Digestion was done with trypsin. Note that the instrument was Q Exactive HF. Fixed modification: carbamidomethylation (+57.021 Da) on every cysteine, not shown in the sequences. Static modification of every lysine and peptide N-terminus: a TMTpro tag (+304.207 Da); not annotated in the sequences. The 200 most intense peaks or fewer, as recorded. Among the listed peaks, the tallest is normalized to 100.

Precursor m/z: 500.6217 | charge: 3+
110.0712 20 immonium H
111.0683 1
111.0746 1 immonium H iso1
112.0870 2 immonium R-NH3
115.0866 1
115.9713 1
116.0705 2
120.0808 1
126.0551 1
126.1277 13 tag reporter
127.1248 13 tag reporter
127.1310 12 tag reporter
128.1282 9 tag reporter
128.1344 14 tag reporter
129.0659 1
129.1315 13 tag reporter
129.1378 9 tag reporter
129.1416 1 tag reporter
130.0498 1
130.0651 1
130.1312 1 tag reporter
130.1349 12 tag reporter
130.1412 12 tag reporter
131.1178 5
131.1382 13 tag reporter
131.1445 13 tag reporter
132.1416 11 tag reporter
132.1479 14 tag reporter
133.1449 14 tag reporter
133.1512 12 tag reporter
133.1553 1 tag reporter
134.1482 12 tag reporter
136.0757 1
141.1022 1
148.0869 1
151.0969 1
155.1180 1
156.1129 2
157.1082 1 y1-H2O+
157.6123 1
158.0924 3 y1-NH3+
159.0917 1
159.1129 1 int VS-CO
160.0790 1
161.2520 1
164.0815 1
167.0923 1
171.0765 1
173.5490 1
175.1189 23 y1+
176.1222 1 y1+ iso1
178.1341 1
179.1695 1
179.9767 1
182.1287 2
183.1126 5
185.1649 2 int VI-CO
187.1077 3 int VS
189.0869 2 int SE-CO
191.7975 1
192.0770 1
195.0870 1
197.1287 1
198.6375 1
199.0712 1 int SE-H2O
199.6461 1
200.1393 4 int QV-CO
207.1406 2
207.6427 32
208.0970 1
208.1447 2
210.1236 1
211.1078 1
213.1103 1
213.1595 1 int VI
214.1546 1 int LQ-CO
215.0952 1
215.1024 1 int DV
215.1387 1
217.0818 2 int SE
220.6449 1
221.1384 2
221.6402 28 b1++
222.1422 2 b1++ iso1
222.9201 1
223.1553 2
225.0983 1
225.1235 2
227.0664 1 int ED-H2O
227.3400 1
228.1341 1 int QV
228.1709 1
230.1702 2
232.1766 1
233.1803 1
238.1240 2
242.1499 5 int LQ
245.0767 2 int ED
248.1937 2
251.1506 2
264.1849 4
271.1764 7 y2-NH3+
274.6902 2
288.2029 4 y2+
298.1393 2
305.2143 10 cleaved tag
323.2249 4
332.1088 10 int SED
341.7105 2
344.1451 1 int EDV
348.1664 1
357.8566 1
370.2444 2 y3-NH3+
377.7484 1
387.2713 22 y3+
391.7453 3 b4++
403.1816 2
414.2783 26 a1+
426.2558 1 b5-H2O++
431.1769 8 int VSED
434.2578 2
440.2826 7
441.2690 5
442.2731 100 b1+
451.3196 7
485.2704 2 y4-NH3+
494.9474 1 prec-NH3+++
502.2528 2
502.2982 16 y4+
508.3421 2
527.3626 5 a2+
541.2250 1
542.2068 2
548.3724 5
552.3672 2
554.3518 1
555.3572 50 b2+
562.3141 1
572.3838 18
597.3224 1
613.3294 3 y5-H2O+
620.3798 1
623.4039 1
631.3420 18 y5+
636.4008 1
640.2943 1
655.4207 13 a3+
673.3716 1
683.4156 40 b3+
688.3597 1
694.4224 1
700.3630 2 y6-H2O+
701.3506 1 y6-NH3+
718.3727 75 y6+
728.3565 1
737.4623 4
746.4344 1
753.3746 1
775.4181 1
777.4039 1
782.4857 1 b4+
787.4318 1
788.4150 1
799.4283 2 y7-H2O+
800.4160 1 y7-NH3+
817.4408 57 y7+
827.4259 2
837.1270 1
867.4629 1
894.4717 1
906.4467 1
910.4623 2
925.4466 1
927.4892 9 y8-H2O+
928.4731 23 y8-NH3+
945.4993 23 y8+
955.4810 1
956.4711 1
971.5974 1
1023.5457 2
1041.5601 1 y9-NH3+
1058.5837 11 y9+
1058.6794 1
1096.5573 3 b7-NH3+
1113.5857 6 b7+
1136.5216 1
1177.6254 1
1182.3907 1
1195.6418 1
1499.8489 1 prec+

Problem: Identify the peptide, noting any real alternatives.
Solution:
  HLQVSEDVIR: high

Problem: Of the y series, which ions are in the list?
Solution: y1, y2, y3, y4, y5, y6, y7, y8 and y9.

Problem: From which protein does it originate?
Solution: Rab3 GTPase-activating protein non-catalytic subunit (Rab3gap2, Q5U1Z0), residues 1257 to 1266; it is shared, with other genes numbering 1.

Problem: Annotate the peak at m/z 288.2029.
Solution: The signal at m/z 288.2029 corresponds to y2+, namely the last 2 residues (IR), charge 1+.

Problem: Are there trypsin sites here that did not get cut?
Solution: Missed sites: 0.